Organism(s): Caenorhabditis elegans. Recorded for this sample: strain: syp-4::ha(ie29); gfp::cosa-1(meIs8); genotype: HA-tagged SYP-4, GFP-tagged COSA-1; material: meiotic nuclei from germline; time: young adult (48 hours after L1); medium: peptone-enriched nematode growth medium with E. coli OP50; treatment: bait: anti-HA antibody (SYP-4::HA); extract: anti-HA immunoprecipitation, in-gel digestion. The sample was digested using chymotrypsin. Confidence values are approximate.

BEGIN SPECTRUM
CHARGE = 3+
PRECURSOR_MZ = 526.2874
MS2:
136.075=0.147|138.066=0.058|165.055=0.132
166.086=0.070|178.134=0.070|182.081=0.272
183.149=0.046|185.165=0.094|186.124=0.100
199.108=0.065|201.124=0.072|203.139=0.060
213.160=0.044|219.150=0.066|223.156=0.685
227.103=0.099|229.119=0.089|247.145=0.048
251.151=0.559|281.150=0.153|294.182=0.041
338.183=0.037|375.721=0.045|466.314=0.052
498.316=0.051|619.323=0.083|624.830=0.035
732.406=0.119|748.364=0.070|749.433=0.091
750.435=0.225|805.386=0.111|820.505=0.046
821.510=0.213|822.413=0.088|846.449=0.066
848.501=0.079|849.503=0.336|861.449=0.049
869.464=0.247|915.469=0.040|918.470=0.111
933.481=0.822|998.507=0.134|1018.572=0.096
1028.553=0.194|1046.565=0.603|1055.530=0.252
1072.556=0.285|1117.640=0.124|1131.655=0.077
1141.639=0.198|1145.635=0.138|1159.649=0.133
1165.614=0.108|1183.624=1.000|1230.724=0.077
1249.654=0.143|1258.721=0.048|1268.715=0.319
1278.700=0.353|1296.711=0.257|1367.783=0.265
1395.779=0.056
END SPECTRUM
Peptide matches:
1. HLSIRFDEGKIVY 99%
Modified residues: none; Molecular formula: C73H113N19O20; Monoisotopic mass: 1575.8409 Da; Precursor mass error: -0.4 ppm; Explained intensity: 45%; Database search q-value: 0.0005; Taxon: Caenorhabditis elegans; Order not fixed by the main ion series: H1-L2, I4-D7
Labelled peaks: 1183.624 -> b10, 223.156 -> a2, 251.151 -> b2, 1278.700 -> b11-H2O, 1268.715 -> a11, 182.081 -> y1, 1367.783 -> a12, 1296.711 -> b11, 1055.530 -> b9, 869.464 -> b7, 281.150 -> y2, 136.075 -> imm. Y, 998.507 -> b8, 1165.614 -> b10-H2O, 1395.779 -> b12, 338.183 -> b3